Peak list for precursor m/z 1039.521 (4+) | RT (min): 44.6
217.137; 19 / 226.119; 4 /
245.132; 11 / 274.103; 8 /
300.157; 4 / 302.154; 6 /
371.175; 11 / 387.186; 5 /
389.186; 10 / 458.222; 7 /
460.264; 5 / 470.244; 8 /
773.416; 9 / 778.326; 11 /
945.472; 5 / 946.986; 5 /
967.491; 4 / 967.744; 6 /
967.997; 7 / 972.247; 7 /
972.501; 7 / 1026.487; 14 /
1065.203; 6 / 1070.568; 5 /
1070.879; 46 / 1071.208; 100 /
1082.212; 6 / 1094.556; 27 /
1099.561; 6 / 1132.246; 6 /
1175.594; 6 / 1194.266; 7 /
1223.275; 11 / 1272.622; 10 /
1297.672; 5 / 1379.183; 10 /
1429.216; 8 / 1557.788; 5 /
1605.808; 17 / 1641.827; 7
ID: MLGSVSGEIAPGSLVNVYDKNGELFGAGFWNESSRTPLR
How sure: 0.90
Mods: none
Chemical formula: C184H284N50O58S
Calculated monoisotopic mass: 4154.0531 Da
Bond coverage: 12 of 38
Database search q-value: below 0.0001
Source protein: PUA domain containing protein (Amuc_1818, B2UN25)
Species: Akkermansia muciniphila
Residues whose order the peaks leave open: M1-L2, G7-E8, P11-G12, S13-V15, N16-V17, Y18-N31, E32-R39
Peak identities: 1272.622 is y22^2 | 1379.183 is y24^2 | 1070.879 is y29^3 | 1094.556 is y30^3 | 1132.246 is y31^3 | 1194.266 is y33^3 | 1223.275 is y34^3 | 245.132 is b2 | 302.154 is b3 | 389.186 is b4 | 945.472 is b10 | 1099.561 is b12 | 1605.808 is b31^2 | 371.175 is b4-H2O | 470.244 is b5-H2O | 217.137 is a2 | 226.119 is internal APG | 274.103 is internal SGE | 300.157 is internal GEI | 387.186 is internal SGEI | 1071.208 is y29^3+i

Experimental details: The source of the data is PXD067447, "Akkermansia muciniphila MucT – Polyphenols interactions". This one is from Akkermansia muciniphila ATCC BAA-835. The sample: strain: MucT (ATCC BAA-835); material: cells; medium: basal medium; treatment: vehicle control; time: 12 h. Protein digestion was performed with trypsin. MS2 spectra: HCD, acquired on Orbitrap Exploris 480.